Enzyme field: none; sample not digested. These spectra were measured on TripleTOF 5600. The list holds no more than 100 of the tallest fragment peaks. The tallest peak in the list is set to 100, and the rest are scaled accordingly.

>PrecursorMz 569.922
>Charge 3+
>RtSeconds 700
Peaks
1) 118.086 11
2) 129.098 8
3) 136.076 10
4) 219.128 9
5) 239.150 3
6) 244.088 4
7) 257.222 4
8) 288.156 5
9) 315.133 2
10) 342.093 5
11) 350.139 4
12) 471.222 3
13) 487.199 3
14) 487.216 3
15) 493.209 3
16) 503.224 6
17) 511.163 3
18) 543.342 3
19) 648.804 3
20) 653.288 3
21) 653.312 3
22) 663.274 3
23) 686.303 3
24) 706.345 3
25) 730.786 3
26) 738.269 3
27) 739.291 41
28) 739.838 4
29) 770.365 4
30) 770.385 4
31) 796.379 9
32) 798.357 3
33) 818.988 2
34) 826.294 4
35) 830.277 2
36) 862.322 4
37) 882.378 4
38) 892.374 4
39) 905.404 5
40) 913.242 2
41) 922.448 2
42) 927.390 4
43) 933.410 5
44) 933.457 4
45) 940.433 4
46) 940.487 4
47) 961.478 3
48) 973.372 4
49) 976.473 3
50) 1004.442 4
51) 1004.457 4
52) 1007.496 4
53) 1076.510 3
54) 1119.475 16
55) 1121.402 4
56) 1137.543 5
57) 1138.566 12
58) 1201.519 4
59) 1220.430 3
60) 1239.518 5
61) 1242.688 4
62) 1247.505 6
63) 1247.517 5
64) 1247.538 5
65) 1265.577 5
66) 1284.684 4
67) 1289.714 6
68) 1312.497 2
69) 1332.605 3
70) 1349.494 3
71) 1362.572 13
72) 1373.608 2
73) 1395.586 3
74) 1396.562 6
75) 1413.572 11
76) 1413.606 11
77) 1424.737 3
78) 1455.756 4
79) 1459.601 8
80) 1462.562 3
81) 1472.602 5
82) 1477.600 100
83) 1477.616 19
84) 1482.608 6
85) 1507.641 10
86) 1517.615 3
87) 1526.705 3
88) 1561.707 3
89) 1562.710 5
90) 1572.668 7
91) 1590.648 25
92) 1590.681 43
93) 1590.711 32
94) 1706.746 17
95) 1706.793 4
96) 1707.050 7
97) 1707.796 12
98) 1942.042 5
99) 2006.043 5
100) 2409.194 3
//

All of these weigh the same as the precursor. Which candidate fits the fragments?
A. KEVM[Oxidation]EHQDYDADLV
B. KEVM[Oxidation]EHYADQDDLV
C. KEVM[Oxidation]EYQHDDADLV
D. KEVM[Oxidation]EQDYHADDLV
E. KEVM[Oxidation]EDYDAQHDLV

(B)

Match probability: 98%
Peak labels:
118.086: y1
136.076: imm Y
315.133: internal ADQ
487.216: b4-NH3
686.303: y6-H2O
730.786: b12-NH3(2+)
739.291: b12(2+)
770.365: b6
933.410: b7
1004.457: b8
1119.475: b9
1247.538: b10
1362.572: b11
1459.601: b12-H2O
1477.600: b12
1572.668: b13-H2O
1590.681: b13